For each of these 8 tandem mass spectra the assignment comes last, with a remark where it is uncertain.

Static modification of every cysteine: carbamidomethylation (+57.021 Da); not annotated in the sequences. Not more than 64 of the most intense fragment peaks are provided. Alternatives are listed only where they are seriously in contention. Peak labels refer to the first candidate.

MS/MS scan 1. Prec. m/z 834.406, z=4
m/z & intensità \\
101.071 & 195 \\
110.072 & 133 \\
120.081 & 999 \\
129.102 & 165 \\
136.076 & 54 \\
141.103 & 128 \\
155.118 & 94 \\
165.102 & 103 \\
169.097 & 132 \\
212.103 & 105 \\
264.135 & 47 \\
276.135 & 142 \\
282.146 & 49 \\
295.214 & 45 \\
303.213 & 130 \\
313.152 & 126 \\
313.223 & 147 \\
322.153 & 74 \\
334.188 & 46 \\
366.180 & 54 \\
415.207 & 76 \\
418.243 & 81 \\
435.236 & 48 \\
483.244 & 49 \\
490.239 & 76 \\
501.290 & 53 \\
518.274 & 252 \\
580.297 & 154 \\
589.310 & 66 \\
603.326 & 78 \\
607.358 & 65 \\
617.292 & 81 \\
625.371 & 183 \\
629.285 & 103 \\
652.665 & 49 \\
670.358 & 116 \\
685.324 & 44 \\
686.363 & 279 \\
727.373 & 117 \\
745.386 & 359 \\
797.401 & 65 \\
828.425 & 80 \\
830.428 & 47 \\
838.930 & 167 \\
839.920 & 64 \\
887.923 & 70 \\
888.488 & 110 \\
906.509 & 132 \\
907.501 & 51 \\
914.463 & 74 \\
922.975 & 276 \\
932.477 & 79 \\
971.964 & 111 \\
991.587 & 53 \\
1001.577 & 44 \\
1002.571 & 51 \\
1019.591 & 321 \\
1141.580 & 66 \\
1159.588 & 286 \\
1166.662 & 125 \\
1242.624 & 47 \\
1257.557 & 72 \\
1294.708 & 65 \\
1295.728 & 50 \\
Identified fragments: {"303.213": "y_2", "418.243": "y_3", "745.386": "y_6", "1257.557": "y_10", "629.285": "y_10(2+)", "313.223": "b_3", "625.371": "b_6", "906.509": "b_9", "1019.591": "b_10", "1166.662": "b_11", "1294.708": "b_12", "129.102": "y_1-H2O", "727.373": "y_6-H2O", "828.425": "y_7-H3PO4", "483.244": "y_8-H3PO4(2+)", "1159.588": "y_10-H3PO4", "580.297": "y_10-H3PO4(2+)", "887.923": "y_15-H3PO4(2+)", "971.964": "y_17-H3PO4(2+)", "295.214": "b_3-H2O", "607.358": "b_6-H2O", "888.488": "b_9-H2O", "1001.577": "b_10-H2O", "1002.571": "b_10-NH3", "501.290": "b_10-H2O(2+)", "141.103": "AP-CO internal", "169.097": "AP internal", "212.103": "PN internal", "264.135": "PPS-H2O internal", "276.135": "FQ internal", "282.146": "PPS internal", "313.152": "PNT internal", "322.153": "PSH internal", "435.236": "PSHI internal", "490.239": "PAPSH internal", "603.326": "PAPSHI internal", "670.358": "PPSLFQ internal", "101.071": "Imm-Q", "110.072": "Imm-H", "120.081": "Imm-F"}
Match: KLAPNTPPSLFQPAPSHIT(ph)PPHT(ph)PTEDRK
How sure: 0.70
Could also be: KLAPNTPPSLFQPAPS(ph)HITPPHT(ph)PTEDRK 0.15

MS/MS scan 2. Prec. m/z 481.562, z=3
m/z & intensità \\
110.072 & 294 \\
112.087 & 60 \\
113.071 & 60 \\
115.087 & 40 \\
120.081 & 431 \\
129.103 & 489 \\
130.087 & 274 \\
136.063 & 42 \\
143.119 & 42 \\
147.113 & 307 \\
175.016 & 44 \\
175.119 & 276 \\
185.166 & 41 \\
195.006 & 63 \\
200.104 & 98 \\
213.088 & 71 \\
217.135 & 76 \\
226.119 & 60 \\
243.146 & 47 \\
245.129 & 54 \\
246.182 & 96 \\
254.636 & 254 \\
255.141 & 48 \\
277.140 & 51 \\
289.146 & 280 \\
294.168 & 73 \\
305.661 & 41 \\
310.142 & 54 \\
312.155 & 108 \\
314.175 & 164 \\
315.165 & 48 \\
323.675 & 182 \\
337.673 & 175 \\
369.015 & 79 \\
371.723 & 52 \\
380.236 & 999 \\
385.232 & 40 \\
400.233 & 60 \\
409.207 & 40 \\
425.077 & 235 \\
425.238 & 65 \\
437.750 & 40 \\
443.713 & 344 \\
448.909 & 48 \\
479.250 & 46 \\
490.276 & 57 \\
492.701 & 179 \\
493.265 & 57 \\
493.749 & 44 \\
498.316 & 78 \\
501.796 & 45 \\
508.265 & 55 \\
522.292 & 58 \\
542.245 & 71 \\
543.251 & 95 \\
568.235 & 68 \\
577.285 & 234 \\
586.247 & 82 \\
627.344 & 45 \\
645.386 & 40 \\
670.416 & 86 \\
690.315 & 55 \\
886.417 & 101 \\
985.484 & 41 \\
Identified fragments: {"175.119": "y_1", "380.236": "y_6(2+)", "437.750": "y_7(2+)", "501.796": "y_8(2+)", "385.232": "y_3-NH3", "498.316": "y_4-NH3", "645.386": "y_5-NH3", "371.723": "y_6-NH3(2+)", "586.247": "b_6-H3PO4", "448.909": "precursor-H3PO4(3+)", "112.087": "Imm-R-NH3", "120.081": "Imm-F"}
Match: GS(ph)TDKDPFLARR
How sure: 0.50
Could also be: GST(ph)DKDPFLARR 0.40

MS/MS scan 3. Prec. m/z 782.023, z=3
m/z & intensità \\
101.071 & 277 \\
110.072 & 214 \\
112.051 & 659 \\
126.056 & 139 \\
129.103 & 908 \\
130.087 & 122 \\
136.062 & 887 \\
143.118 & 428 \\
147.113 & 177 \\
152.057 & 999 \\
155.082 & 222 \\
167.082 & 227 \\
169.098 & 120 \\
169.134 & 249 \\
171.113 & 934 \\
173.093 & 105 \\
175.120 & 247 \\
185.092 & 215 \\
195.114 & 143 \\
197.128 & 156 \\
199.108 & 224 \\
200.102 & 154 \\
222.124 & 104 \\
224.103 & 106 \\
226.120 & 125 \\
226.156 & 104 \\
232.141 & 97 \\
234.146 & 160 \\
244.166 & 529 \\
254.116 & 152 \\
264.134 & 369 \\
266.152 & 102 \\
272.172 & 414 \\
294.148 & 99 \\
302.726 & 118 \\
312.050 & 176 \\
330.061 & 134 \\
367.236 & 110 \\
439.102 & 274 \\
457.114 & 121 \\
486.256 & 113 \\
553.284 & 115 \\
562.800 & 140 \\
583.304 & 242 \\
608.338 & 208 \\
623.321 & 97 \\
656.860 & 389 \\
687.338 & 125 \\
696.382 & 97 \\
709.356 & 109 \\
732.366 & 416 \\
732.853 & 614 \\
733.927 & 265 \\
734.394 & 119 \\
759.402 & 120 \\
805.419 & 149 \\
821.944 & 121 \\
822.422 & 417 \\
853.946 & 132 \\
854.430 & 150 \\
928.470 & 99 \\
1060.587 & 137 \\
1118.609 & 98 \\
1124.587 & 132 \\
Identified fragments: {"147.113": "y_1", "294.148": "y_2", "928.470": "y_7", "1124.587": "y_9", "562.800": "y_9(2+)", "171.113": "b_2", "129.103": "y_1-H2O", "130.087": "y_1-NH3", "1060.587": "y_9-CH4SO", "805.419": "y_14-H3PO4(2+)", "853.946": "y_15-H3PO4(2+)", "143.118": "a_2", "244.166": "a_3", "101.071": "Imm-Q", "110.072": "Imm-H"}
Match: VATTS(ph)PPPHAT(ph)PVLQHQQM(ox)K
How sure: 0.65
Could also be: VATT(ph)SPPPHAT(ph)PVLQHQQM(ox)K 0.15; VAT(ph)TSPPPHAT(ph)PVLQHQQM(ox)K 0.10

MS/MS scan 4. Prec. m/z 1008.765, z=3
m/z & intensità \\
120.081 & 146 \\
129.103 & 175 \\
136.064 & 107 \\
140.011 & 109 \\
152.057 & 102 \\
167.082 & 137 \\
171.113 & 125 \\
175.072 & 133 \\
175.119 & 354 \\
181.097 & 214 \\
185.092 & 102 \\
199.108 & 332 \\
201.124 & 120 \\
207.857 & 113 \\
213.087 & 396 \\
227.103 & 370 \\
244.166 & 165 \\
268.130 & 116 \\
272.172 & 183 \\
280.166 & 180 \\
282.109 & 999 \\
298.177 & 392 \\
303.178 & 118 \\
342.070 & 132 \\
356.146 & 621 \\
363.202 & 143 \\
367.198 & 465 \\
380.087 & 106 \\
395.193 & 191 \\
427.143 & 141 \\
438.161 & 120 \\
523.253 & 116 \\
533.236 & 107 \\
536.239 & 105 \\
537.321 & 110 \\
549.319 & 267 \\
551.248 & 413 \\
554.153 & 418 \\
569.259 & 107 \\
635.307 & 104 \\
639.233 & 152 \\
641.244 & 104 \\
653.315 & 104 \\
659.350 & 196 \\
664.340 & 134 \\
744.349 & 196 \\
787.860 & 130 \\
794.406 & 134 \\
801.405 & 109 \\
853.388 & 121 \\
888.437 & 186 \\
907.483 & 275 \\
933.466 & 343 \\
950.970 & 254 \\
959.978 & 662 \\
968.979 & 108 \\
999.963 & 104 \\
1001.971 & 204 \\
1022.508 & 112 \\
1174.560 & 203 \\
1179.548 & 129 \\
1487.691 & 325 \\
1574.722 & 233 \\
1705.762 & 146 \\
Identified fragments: {"175.119": "y_1", "303.178": "y_2", "549.319": "y_4", "664.340": "y_5", "801.405": "y_6", "888.437": "y_7", "1174.560": "y_10", "1487.691": "y_13", "744.349": "y_13(2+)", "1574.722": "y_14", "787.860": "y_14(2+)", "1705.762": "y_15", "853.388": "y_15(2+)", "1001.971": "y_18(2+)", "1179.548": "y_21(2+)", "175.072": "b_2", "342.070": "b_3", "554.153": "b_5", "569.259": "b_6-H3PO4", "280.166": "PTV-H2O internal", "298.177": "PTV internal", "356.146": "PEE internal", "380.087": "S(ph)PD internal", "653.315": "PEEPTV internal", "120.081": "Imm-F"}
Match: SSS(ph)PDIPEEPTVMSPTDSAQSHDFVQR
How sure: 0.90
Could also be: S(ph)SSPDIPEEPTVMSPTDSAQSHDFVQR 0.05

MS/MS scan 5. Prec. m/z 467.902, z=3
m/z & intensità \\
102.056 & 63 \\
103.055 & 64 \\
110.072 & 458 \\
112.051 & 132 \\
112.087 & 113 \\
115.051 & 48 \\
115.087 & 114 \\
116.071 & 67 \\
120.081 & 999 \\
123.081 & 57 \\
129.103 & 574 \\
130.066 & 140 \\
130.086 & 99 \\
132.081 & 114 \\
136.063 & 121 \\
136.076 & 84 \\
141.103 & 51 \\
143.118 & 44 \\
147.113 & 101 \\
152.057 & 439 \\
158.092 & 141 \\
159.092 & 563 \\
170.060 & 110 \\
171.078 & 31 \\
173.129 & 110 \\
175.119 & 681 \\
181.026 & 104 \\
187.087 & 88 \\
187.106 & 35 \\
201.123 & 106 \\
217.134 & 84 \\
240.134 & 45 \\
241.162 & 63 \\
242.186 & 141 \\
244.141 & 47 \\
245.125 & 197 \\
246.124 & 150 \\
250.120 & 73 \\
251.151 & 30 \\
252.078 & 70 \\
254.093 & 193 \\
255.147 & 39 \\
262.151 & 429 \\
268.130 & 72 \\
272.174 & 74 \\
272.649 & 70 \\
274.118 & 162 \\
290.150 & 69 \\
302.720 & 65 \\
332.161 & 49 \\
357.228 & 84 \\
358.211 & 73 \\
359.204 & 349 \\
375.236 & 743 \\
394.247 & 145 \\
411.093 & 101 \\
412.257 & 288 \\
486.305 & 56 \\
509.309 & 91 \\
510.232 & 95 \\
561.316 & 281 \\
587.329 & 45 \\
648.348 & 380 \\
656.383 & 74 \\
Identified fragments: {"175.119": "y_1", "262.151": "y_2", "375.236": "y_3", "561.316": "y_4", "648.348": "y_5", "242.186": "b_2", "510.232": "b_4", "158.092": "y_1-NH3", "244.141": "y_2-H2O", "245.125": "y_2-NH3", "357.228": "y_3-H2O", "358.211": "y_3-NH3", "272.649": "y_4-NH3(2+)", "412.257": "b_4-H3PO4", "509.309": "b_5-H3PO4", "656.383": "b_6-H3PO4", "173.129": "LS-CO internal", "201.123": "LS internal", "246.124": "SW-CO internal", "274.118": "SW internal", "332.161": "PFS internal", "112.087": "Imm-R-NH3", "120.081": "Imm-F", "159.092": "Imm-W"}
Match: KLTS(ph)PFSWLSR
How sure: 0.70
Could also be: KLT(ph)SPFSWLSR 0.30

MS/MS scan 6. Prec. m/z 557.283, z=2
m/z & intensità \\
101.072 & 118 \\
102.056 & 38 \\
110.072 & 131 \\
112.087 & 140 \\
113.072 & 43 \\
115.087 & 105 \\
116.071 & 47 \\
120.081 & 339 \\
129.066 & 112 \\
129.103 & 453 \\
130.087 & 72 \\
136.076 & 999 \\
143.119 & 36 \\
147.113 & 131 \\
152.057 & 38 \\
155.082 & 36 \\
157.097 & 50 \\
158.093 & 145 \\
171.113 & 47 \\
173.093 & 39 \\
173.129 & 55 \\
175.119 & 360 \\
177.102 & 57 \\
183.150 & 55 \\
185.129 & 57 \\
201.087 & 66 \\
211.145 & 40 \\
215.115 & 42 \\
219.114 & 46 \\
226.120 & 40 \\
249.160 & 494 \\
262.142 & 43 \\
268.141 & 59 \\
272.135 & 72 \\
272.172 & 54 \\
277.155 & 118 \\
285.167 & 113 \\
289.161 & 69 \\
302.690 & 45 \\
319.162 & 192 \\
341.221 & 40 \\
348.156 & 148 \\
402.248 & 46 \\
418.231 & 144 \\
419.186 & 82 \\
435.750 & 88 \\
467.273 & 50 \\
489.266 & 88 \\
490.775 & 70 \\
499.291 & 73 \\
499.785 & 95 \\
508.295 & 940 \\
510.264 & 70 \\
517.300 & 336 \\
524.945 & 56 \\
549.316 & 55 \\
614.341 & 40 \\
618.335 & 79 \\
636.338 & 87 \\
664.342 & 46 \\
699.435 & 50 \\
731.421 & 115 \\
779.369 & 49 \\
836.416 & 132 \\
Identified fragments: {"175.119": "y_1", "289.161": "y_3", "402.248": "y_4", "549.316": "y_5", "129.066": "b_2", "285.167": "b_3", "158.093": "y_1-NH3", "215.115": "y_2-NH3", "272.135": "y_3-NH3", "618.335": "y_6-H3PO4", "731.421": "y_7-H3PO4", "268.141": "b_3-NH3", "467.273": "b_5-H3PO4", "614.341": "b_6-H3PO4", "101.072": "a_2", "508.295": "precursor-H3PO4(2+)", "112.087": "Imm-R-NH3", "120.081": "Imm-F"}
Match: GARLS(ph)FLGGR
How sure: 0.99

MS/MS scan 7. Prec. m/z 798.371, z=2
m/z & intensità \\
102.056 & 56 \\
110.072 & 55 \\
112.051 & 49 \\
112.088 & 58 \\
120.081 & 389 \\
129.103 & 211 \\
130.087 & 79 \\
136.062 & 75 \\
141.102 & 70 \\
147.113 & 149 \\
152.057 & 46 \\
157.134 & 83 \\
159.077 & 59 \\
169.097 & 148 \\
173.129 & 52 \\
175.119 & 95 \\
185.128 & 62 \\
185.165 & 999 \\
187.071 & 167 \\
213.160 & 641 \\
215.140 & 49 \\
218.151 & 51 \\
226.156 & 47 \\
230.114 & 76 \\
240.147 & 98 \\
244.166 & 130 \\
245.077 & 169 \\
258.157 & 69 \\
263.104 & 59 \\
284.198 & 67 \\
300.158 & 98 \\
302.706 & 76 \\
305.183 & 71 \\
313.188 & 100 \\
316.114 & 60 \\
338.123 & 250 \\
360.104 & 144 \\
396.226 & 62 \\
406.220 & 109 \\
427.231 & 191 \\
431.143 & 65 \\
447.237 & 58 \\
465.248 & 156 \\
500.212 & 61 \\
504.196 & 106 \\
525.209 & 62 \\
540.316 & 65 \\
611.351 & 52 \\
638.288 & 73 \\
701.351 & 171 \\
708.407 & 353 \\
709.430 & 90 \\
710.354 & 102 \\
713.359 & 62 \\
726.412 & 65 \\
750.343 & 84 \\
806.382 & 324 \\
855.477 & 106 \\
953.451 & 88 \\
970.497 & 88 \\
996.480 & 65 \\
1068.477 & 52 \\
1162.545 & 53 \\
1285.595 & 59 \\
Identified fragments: {"147.113": "y_1", "244.166": "y_2", "525.209": "y_4", "638.288": "y_5", "806.382": "y_7", "953.451": "y_8", "1068.477": "y_9", "213.160": "b_2", "284.198": "b_3", "129.103": "y_1-H2O", "130.087": "y_1-NH3", "226.156": "y_2-H2O", "313.188": "y_3-H3PO4", "427.231": "y_4-H3PO4", "540.316": "y_5-H3PO4", "611.351": "y_6-H3PO4", "708.407": "y_7-H3PO4", "855.477": "y_8-H3PO4", "970.497": "y_9-H3PO4", "185.165": "a_2", "141.102": "PA-CO internal", "157.134": "LA-CO internal", "159.077": "AD-CO internal", "169.097": "PA internal", "185.128": "LA internal", "187.071": "AD internal", "245.077": "DE internal", "263.104": "DF internal", "300.158": "LAD internal", "316.114": "ADE internal", "360.104": "DED internal", "396.226": "PALN internal", "431.143": "ADED internal", "102.056": "Imm-E", "120.081": "Imm-F"}
Match: VLADEDFPALNS(ph)PK
How sure: 0.99

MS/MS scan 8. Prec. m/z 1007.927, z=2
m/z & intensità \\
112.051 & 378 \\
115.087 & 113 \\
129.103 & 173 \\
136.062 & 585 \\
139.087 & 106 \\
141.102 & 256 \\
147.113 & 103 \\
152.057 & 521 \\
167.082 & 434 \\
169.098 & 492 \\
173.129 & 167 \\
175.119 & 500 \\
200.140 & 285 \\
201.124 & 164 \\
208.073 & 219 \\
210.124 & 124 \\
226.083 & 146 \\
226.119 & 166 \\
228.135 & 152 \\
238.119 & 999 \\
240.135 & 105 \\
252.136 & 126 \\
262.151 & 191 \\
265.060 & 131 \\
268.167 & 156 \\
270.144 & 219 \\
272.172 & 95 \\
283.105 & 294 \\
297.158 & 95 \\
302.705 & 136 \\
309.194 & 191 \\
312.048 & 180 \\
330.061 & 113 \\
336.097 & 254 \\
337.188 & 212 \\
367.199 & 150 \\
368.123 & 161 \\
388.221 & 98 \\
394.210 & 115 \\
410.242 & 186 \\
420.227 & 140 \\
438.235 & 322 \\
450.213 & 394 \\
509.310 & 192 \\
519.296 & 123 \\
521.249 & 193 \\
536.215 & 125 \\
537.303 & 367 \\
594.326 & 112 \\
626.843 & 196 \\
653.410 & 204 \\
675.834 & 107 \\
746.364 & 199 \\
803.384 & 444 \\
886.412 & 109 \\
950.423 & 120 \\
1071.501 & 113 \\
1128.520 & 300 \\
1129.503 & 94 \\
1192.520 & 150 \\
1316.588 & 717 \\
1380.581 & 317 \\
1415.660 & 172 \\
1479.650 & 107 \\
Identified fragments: {"175.119": "y_1", "262.151": "y_2", "450.213": "y_4", "521.249": "y_5", "746.364": "y_7", "803.384": "y_8", "950.423": "y_9", "1192.520": "y_12", "1380.581": "y_14", "1479.650": "y_15", "201.124": "b_2", "368.123": "b_3", "536.215": "b_5", "1071.501": "y_11-CH4SO", "1128.520": "y_12-CH4SO", "1316.588": "y_14-CH4SO", "1415.660": "y_15-CH4SO", "270.144": "b_3-H3PO4", "367.199": "b_4-H3PO4", "438.235": "b_5-H3PO4", "537.303": "b_6-H3PO4", "594.326": "b_7-H3PO4", "173.129": "a_2", "228.135": "AVG internal", "268.167": "PAV internal", "297.158": "PQA internal", "336.097": "S(ph)PA internal"}
Match: SIS(ph)PAVGMGGQM(ox)GPQAGMSR
How sure: 0.95

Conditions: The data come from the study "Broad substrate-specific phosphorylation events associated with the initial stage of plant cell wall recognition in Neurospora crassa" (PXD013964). This sample is of Neurospora crassa origin. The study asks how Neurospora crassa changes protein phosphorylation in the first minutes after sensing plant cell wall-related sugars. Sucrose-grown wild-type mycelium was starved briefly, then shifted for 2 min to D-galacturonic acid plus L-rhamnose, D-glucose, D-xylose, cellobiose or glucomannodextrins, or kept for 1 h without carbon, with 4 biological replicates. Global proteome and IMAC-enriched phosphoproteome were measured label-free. Proteolysis: trypsin. Instrument: Q Exactive.